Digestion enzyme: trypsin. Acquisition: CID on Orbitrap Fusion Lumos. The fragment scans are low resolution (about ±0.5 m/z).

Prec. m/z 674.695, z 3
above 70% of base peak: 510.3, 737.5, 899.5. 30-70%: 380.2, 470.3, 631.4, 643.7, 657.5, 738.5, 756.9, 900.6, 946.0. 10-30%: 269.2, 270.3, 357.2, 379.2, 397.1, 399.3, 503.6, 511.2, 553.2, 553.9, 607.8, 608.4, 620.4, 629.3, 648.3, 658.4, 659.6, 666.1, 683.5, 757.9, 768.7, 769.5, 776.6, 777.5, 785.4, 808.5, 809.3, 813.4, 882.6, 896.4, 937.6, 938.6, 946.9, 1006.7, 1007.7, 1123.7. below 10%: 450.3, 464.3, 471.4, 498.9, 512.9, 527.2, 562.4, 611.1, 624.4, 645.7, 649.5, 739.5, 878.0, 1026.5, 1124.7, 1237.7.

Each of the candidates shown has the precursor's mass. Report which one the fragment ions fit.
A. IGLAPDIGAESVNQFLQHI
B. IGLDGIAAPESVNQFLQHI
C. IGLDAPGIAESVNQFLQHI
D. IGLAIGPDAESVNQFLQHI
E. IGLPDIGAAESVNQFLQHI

The answer is C.

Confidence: 0.99
Marked peaks:
269.2 y2
379.2 y3-H2O
380.2 y3-NH3
397.1 y3
399.3 b4
450.3 y7^2
470.3 b5
471.4 b5 isotope
510.3 y4
511.2 y4 isotope
512.9 b11^2
562.4 b12^2
607.8 y10^2
624.4 b7
643.7 y11^2
657.5 y5
658.4 y5 isotope
683.5 b14^2
737.5 b8
738.5 b8 isotope
756.9 b15^2
785.4 y6
808.5 b9
813.4 b16^2
899.5 y7
900.6 y7 isotope
946.0 b18^2
1123.7 b12
1124.7 b12 isotope
1237.7 b13